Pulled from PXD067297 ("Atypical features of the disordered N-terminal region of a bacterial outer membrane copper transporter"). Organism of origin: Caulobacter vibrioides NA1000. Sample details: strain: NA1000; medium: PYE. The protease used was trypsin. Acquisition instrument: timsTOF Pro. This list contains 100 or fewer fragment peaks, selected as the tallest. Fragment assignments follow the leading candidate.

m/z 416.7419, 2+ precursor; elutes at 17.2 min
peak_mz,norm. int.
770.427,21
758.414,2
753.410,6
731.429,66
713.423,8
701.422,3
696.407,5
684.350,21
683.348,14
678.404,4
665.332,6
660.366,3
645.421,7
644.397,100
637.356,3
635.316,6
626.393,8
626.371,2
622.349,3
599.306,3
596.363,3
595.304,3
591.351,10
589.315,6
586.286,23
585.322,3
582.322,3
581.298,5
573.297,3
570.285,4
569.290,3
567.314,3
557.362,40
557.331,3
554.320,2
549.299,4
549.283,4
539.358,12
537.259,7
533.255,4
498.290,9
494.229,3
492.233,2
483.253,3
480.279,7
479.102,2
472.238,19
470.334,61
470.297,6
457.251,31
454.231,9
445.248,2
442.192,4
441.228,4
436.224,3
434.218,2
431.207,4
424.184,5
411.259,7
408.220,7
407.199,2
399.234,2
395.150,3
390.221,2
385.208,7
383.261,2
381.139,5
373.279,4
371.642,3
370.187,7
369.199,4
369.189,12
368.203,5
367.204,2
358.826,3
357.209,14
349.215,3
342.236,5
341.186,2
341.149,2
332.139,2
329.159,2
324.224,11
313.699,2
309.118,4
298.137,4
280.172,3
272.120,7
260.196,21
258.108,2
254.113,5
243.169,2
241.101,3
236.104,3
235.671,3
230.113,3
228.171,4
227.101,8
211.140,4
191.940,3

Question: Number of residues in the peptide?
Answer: The peptide is 8 residues long.

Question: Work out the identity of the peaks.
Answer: y2 +LK at 260.196; y3 +I at 373.279; y4 +P at 470.334; y4²⁺ at 235.671; y5 +S at 557.362; y6 +S at 644.397; y7 +S at 731.429; b6 at 573.297; y2-NH3 at 243.169; y5-H2O at 539.358; y6-H2O at 626.393; y6-H2O²⁺ at 313.699; y7-H2O at 713.423; y7-H2O²⁺ at 357.209; b3-H2O at 258.108; b5-H2O at 442.192; int(SSPI) at 385.208; int(SPIL) at 411.259

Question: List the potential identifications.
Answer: TSSSPILK
ID confidence: 0.99

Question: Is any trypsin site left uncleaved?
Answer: It has none.

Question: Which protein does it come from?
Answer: Uroporphyrinogen decarboxylase (hemE, B8GW41), residues 2 to 9.